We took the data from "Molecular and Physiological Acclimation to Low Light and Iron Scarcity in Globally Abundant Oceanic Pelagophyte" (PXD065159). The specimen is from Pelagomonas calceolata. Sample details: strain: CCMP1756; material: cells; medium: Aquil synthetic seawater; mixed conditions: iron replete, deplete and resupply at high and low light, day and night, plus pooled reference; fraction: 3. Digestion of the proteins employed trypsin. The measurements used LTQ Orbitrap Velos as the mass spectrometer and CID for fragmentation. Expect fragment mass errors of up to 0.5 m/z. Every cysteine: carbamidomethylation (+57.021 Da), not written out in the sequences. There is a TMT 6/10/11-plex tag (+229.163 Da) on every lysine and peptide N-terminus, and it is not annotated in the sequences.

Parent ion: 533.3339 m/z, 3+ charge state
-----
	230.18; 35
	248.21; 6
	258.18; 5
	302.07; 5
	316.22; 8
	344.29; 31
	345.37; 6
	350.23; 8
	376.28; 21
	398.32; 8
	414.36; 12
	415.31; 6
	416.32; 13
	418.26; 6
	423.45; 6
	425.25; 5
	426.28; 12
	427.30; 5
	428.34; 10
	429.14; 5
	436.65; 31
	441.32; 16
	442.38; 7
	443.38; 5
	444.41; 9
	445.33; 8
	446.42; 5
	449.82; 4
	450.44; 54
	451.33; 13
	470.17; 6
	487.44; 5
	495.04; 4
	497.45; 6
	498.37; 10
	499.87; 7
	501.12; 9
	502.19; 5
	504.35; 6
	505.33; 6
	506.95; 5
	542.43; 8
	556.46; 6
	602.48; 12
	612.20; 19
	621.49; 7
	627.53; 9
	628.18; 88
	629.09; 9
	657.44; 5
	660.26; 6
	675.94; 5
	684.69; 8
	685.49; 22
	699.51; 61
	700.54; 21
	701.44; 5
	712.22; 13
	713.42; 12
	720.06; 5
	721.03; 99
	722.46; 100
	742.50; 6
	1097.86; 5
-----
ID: NPTKPPEK (almost certain)
Modified residues: only the fixed ones
Monoisotopic mass: 1596.9808 Da
Mass error: -0.6 ppm
Backbone bonds with an ion: 6 of 7
Protein: Uncharacterized protein (PCAL00307_LOCUS3931, A0A7S3ZN21)
Position in protein: 78-85
Taxon: Pelagomonas calceolata
Measured neutral mass: 1596.980 Da
Residues whose order the peaks leave open: P6-E7
Fragment matches: 628.18 (y7++) | 699.51 (y4+) | 450.44 (b4++) | 344.29 (b1+) | 376.28 (y1+) | 700.54 (y4+ isotope) | 612.20 (b7++) | 441.32 (b2+) | 602.48 (y3+) | 542.43 (b3+) | 316.22 (a1+) | 350.23 (y4++) | 487.44 (y2-H2O+)